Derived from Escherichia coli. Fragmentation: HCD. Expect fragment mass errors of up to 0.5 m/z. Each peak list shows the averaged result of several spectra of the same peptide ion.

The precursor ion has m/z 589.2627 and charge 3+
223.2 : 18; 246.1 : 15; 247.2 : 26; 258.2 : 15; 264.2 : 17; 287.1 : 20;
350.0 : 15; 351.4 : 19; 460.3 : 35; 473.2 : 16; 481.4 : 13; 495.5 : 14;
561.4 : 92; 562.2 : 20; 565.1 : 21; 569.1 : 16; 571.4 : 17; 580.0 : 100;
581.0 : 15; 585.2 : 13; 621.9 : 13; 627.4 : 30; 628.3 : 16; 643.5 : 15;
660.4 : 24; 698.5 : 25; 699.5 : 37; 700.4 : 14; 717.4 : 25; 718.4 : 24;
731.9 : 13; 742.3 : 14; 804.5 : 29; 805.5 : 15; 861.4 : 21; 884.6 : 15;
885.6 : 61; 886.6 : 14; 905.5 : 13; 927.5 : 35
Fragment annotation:
mz,ion
460.3,y4+
561.4,y5+
660.4,y6+
717.4,y7+
804.5,y8+
905.5,y9+
287.1,b3+
861.4,b9+
562.2,y5+ iso1
805.5,y8+ iso1
Call: N(deam)GNPSGEGFTSGVTNNGR
Match confidence: medium, 70%
Competing matches: NGN(deam)PSGEGFTSGVTNNGR (very low, 20%)
Protein: Outer membrane porin C (ompC, P06996)